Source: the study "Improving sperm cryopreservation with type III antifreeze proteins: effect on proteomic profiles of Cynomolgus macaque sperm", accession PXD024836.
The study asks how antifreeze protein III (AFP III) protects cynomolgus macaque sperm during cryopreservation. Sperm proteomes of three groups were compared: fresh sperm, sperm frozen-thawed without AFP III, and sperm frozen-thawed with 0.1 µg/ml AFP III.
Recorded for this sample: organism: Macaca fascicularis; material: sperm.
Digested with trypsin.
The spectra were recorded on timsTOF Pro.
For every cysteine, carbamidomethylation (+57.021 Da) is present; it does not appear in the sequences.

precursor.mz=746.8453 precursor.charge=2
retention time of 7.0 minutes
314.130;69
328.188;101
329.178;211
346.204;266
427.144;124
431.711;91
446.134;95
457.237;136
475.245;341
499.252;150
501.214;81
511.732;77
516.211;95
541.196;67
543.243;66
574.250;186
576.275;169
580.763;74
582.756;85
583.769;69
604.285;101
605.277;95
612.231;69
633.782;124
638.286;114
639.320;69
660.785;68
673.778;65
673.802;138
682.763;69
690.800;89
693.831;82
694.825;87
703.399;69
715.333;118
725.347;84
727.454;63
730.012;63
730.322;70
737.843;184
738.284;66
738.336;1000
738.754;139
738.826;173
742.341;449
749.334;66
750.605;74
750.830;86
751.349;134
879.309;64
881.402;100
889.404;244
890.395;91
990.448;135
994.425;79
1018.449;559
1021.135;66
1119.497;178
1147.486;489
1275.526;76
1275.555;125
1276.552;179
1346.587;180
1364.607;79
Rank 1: LNDRNEFEEQAK
How sure: 99%
Modifications: none
Calculated mass: 1491.6954 Da
Cleavages seen: 7 of 11
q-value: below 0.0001
Order taken from the database: L1-R4, N5-E6
Annotation:
314.130;69 (?)
328.188;101 (?)
329.178;211 (y3-NH3)
346.204;266 (y3)
427.144;124 (?)
431.711;91 (?)
446.134;95 (?)
457.237;136 (y4-H2O)
475.245;341 (y4)
499.252;150 (b4)
501.214;81 (b8-NH3++)
511.732;77 (?)
516.211;95 (?)
541.196;67 (?)
543.243;66 (?)
574.250;186 (b9++)
576.275;169 (?)
580.763;74 (?)
582.756;85 (?)
583.769;69 (?)
604.285;101 (y5)
605.277;95 (?)
612.231;69 (?)
633.782;124 (?)
638.286;114 (b10++)
639.320;69 (?)
660.785;68 (?)
673.778;65 (?)
673.802;138 (b11++)
682.763;69 (?)
690.800;89 (?)
693.831;82 (?)
694.825;87 (?)
703.399;69 (?)
715.333;118 (?)
725.347;84 (?)
727.454;63 (?)
730.012;63 (?)
730.322;70 (?)
737.843;184 (precursor-H2O++)
738.284;66 (?)
738.336;1000 (precursor-NH3++)
738.754;139 (?)
738.826;173 (?)
742.341;449 (b6)
749.334;66 (?)
750.605;74 (?)
750.830;86 (?)
751.349;134 (y6)
879.309;64 (?)
881.402;100 (?)
889.404;244 (b7)
890.395;91 (?)
990.448;135 (a8)
994.425;79 (y8)
1018.449;559 (b8)
1021.135;66 (?)
1119.497;178 (a9)
1147.486;489 (b9)
1275.526;76 (?)
1275.555;125 (b10)
1276.552;179 (b10 isotope)
1346.587;180 (b11)
1364.607;79 (?)